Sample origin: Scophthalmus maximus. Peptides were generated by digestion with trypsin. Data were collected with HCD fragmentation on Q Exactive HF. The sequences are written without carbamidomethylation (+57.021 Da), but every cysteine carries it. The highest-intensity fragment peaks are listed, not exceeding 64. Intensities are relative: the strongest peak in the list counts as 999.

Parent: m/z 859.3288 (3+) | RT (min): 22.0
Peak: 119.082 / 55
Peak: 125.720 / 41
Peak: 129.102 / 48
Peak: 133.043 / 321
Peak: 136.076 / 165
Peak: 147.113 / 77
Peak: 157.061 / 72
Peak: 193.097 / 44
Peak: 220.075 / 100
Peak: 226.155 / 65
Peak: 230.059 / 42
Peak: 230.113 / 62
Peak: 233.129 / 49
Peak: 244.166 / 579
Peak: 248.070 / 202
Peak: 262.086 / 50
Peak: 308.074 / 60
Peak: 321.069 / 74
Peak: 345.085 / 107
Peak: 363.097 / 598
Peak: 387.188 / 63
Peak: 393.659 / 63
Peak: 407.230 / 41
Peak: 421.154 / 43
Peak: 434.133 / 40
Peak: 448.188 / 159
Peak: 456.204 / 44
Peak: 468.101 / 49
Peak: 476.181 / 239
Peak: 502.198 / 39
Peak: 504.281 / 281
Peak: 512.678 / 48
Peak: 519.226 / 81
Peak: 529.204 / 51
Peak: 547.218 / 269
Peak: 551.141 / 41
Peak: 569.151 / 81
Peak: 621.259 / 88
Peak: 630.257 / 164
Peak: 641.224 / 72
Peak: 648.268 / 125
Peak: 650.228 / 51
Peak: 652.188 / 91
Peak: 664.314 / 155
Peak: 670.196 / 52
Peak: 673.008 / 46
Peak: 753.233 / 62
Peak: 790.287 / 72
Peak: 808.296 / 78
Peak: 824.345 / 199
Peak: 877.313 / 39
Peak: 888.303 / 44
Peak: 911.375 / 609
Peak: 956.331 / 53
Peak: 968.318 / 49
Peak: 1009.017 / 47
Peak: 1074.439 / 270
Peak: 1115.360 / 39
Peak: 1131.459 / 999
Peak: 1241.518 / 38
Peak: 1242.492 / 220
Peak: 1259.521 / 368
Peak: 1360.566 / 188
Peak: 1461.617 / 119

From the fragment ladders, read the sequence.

The uncharged mass of the precursor at m/z 859.3288 (3+) is 2574.965 Da.

y ions, from the C-terminus, starting at water plus a proton (19.018):
y1 147.113: +128.095 = K
y2 244.166: +97.053 = P
y3 407.230: +163.064 = Y
y4 504.281: +97.051 = P
y5 664.314: +160.033 = C(+57.02)
y6 824.345: +160.031 = C(+57.02)
y7 911.375: +87.030 = S
y8 1074.439: +163.064 = Y
y9 1131.459: +57.020 = G
y10 1259.521: +128.062 = Q
y11 1360.566: +101.045 = T
y12 1461.617: +101.051 = T
From the final y ion to the full peptide (MH+): 1114.35 = a gap, left open

Here is the b series, read from the N-terminus and starting from a proton (1.007):
b2 248.070: +247.063 = possibly C(+57.02) + S
b3 363.097: +115.027 = D
b4 476.181: +113.084 = L/I
b5 547.218: +71.037 = A
b6 648.268: +101.050 = T
b7 808.296: +160.028 = C(+57.02)
b9 1115.360: +307.064 = possibly C(+57.02) + M(+15.99)

Together the steps give (247.063 Da)DLATC(307.064 Da)TTQGYSCCPYPK, with each open stretch written as its mass. Any L could be I.

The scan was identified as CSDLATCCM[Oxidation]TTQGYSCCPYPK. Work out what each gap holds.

- C[Carbamidomethyl]S: calculated 247.063, observed 247.063
- C[Carbamidomethyl]M[Oxidation]: calculated 307.066, observed 307.064
Total: 2574.962 Da calculated, 2574.965 Da from the precursor.

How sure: 0.99
Peak identities: 147.113 = y1, 244.166 = y2, 407.230 = y3, 504.281 = y4, 664.314 = y5, 824.345 = y6, 911.375 = y7, 1074.439 = y8, 1131.459 = y9, 1259.521 = y10, 630.257 = y10 2+, 1360.566 = y11, 1461.617 = y12, 248.070 = b2, 363.097 = b3, 476.181 = b4, 547.218 = b5, 648.268 = b6, 808.296 = b7, 1115.360 = b9, 129.102 = y1-H2O, 226.155 = y2-H2O, 1241.518 = y10-H2O, 1242.492 = y10-NH3, 621.259 = y10-H2O 2+, 230.059 = b2-H2O, 345.085 = b3-H2O, 529.204 = b5-H2O, 790.287 = b7-H2O, 133.043 = a1, 220.075 = a2, 448.188 = a4, 519.226 = a5, 230.113 = TQ internal, 262.086 = TC internal, 308.074 = CM[Oxidation] internal, 321.069 = CC internal, 387.188 = SDLA internal, 421.154 = CPY internal, 468.101 = CCM[Oxidation] internal, 569.151 = TCCM[Oxidation] internal, 136.076 = immonium Y